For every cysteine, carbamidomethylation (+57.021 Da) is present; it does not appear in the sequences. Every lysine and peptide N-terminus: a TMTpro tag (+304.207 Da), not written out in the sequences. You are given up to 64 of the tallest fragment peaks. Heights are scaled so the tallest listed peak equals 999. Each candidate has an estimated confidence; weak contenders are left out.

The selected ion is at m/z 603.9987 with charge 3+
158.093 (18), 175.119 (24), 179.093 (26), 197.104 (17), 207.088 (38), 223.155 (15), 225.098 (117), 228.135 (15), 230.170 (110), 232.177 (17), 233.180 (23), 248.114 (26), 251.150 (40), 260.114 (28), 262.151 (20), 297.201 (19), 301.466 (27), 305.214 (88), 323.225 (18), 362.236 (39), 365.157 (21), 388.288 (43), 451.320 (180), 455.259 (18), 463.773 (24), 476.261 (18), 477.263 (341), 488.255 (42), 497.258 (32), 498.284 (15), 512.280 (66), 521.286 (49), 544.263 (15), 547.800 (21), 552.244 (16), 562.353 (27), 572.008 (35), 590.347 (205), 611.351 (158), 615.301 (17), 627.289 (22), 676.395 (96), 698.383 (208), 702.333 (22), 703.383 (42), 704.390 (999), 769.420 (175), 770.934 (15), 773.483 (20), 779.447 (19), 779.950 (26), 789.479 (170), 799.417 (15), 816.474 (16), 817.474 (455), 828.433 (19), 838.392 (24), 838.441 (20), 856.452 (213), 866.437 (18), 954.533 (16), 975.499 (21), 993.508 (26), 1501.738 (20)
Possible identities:
- GDLNIHSASCK, firm, 99%
Precursor error: +2.3 ppm
Intensity explained: 82%
Cleavages seen: 10 of 10
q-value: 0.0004
Taxon: Mus musculus
Residues the ladder does not order: none
Fragment annotation:
158.093 18 unknown
175.119 24 unknown
179.093 26 unknown
197.104 17 int HS-CO
207.088 38 int HS-H2O
223.155 15 int IH-CO
225.098 117 int HS
228.135 15 int LN
230.170 110 unknown
232.177 17 unknown
233.180 23 unknown
248.114 26 unknown
251.150 40 int IH
260.114 28 unknown
262.151 20 unknown
297.201 19 unknown
301.466 27 unknown
305.214 88 intact tag
323.225 18 unknown
362.236 39 b1
365.157 21 unknown
388.288 43 unknown
451.320 180 y1
455.259 18 unknown
463.773 24 unknown
476.261 18 unknown
477.263 341 b2
488.255 42 y6-H2O²⁺
497.258 32 y6²⁺
498.284 15 unknown
512.280 66 b7-H2O²⁺
521.286 49 b7²⁺
544.263 15 unknown
547.800 21 b8-H2O²⁺
552.244 16 unknown
562.353 27 a3
572.008 35 unknown
590.347 205 b3
611.351 158 y2
615.301 17 unknown
627.289 22 unknown
676.395 96 a4
698.383 208 y3
702.333 22 unknown
703.383 42 unknown
704.390 999 b4
769.420 175 y4
770.934 15 unknown
773.483 20 unknown
779.447 19 unknown
779.950 26 unknown
789.479 170 a5
799.417 15 unknown
816.474 16 unknown
817.474 455 b5
828.433 19 unknown
838.392 24 unknown
838.441 20 y5-H2O
856.452 213 y5
866.437 18 unknown
954.533 16 b6
975.499 21 y6-H2O
993.508 26 y6
1501.738 20 unknown

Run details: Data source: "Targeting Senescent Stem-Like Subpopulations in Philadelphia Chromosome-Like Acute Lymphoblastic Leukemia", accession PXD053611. Species sampled: Mus musculus. Sample details: run type: fraction series; material: leukemia cells from xenograft; health: CRLF2-rearranged Ph-like B-cell acute lymphoblastic leukemia; treatment: ruxolitinib in vivo; extract: TiO2 phosphopeptide enrichment; mixed channels: ruxolitinib 0, 3, 7, 28, 56 days in two xenograft models; fraction: 13. Enzyme: trypsin. Mass spectrometer Q Exactive HF, fragmentation HCD.